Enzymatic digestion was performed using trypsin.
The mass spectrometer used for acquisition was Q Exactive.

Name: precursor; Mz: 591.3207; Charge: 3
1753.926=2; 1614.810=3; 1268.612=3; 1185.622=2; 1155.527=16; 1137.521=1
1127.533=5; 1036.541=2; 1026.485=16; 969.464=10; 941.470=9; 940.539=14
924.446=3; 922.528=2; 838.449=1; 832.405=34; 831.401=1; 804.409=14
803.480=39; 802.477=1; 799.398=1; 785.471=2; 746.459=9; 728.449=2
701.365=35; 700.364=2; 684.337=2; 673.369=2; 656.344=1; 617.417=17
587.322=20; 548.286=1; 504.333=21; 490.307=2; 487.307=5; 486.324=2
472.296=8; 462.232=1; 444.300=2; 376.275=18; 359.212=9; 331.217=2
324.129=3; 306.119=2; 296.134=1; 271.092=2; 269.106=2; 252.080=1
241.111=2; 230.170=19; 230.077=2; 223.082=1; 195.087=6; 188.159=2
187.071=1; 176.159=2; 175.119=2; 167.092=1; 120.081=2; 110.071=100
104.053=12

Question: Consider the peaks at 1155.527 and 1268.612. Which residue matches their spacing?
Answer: Subtraction gives 113.085, which matches the residue mass of leucine or isoleucine (L/I) (113.084).

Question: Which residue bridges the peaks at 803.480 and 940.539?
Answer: Taking the difference yields 137.059, in agreement with histidine (H), residue mass 137.059.

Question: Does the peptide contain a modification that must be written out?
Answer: Yes, modified as follows: a TMT 6/10/11-plex tag on the N-terminus, deamidation on N3 and a TMT 6/10/11-plex tag on K11.

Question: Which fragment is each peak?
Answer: 104.053 Imm-M | 110.071 Imm-H | 167.092 int HG-CO | 187.071 int GE | 195.087 int HG | 230.077 int N(deam)N | 230.170 cleaved tag | 241.111 int MH-CO | 269.106 int MH | 306.119 int HGE-H2O | 324.129 int HGE | 331.217 a1 | 359.212 b1 | 376.275 y1 | 444.300 a2 | 472.296 b2 | 486.324 y2-H2O | 487.307 y2-NH3 | 504.333 y2 | 587.322 b3 | 617.417 y3 | 673.369 a4 | 684.337 b4-NH3 | 701.365 b4 | 728.449 y4-H2O | 746.459 y4 | 785.471 y5-H2O | 803.480 y5 | 804.409 a5 | 832.405 b5 | 922.528 y6-H2O | 940.539 y6 | 941.470 a6 | 969.464 b6 | 1026.485 b7 | 1127.533 a8 | 1137.521 b8-H2O | 1155.527 b8 | 1185.622 y8 | 1268.612 b9

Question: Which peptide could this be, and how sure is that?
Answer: (tmt)-EIN(deam)NMHGELQK(tmt)
Probability correct: 99%

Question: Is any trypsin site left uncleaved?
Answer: Missed cleavages: none.

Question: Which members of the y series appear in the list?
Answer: y1, y2, y3, y4, y5, y6 and y8.

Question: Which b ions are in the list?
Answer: b1, b2, b3, b4, b5, b6, b7, b8 and b9.